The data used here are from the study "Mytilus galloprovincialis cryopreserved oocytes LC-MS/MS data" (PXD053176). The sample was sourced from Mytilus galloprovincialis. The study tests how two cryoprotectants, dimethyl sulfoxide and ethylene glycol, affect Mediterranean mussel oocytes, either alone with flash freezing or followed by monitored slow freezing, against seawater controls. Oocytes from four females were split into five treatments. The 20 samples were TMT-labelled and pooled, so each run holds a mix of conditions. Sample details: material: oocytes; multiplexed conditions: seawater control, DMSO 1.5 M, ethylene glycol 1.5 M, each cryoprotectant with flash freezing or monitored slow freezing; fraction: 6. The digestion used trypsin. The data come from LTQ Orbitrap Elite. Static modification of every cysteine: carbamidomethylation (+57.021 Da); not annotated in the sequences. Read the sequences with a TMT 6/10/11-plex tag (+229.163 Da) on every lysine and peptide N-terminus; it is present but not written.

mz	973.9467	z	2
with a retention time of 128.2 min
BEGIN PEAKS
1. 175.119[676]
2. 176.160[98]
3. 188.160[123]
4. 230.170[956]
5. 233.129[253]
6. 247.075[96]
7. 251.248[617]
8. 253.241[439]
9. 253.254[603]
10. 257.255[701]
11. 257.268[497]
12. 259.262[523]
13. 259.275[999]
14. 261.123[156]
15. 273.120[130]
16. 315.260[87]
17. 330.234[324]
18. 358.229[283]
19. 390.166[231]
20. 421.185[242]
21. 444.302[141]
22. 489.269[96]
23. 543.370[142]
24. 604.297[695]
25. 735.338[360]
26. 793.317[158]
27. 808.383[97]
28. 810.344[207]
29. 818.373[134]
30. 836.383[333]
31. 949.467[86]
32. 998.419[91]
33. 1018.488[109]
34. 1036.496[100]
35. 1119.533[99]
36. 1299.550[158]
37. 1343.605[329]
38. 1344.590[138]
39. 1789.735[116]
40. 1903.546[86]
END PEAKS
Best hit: QMDMTLSTPYEMDR
Confidence: 99%
Mass error: +0.1 ppm; Protein: Vitellogenin (MGAL_10B083961, A0A8B6F3S5); Position in protein: 2201-2214; Residues the ladder does not order: P9-E11, M12-D13
Ions assigned: 175.119 = y1; 230.170 = intact tag; 273.120 = y2-17; 330.234 = a1; 358.229 = b1; 390.166 = PYE internal; 421.185 = y3; 489.269 = b2; 604.297 = b3; 735.338 = b4; 793.317 = y6-17; 808.383 = a5; 810.344 = y6; 818.373 = b5-18; 836.383 = b5; 949.467 = b6; 998.419 = y8; 1018.488 = b7-18; 1036.496 = b7; 1119.533 = b8-18; 1343.605 = y11